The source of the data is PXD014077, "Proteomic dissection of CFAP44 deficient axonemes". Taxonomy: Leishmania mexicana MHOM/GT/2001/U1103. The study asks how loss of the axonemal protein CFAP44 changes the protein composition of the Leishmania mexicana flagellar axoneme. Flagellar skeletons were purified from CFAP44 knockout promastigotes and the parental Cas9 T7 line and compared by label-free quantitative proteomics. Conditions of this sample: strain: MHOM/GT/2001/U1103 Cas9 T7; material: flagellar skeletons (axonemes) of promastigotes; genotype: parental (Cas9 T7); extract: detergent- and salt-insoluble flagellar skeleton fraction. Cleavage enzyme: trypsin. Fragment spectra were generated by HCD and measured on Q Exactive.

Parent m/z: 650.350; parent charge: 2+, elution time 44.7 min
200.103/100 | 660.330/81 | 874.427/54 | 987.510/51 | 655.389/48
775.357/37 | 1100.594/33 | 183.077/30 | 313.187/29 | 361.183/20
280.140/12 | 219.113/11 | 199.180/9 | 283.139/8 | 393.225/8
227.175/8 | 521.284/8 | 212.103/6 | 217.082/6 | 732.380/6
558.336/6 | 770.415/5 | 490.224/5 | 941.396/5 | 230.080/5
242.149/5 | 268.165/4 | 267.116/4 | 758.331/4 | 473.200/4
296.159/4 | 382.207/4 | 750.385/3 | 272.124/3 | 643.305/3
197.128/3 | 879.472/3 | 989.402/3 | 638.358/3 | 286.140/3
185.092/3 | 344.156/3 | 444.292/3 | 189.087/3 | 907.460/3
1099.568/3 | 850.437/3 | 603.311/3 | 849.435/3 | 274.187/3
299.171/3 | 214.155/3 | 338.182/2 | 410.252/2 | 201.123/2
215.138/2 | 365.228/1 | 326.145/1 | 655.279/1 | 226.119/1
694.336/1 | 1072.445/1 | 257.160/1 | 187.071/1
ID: AQIIVDGLEGER
Confidence in the match: 99%
Mods: none | Molecular formula: C55H94N16O20 | Cleavages seen: 8 of 11 | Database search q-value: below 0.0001 | Protein: Dynein heavy chain (LMXM_23_1310, E9AWF1) | Protein's organism: Leishmania mexicana
Assigned peaks: y3 = 361.183 | y4 = 490.224 | y5 = 603.311 | y6 = 660.330 | y7 = 775.357 | y8 = 874.427 | y9 = 987.510 | y10 = 1100.594 | b2 = 200.103 | b3 = 313.187 | y3-NH3 = 344.156 | y4-NH3 = 473.200 | y6-NH3 = 643.305 | y7-NH3 = 758.331 | b2-NH3 = 183.077 | b3-NH3 = 296.159 | int. EG = 187.071 | int. II-CO = 199.180 | int. QI-CO = 214.155 | int. II = 227.175 | int. QI = 242.149 | int. VDG = 272.124 | int. DGL = 286.140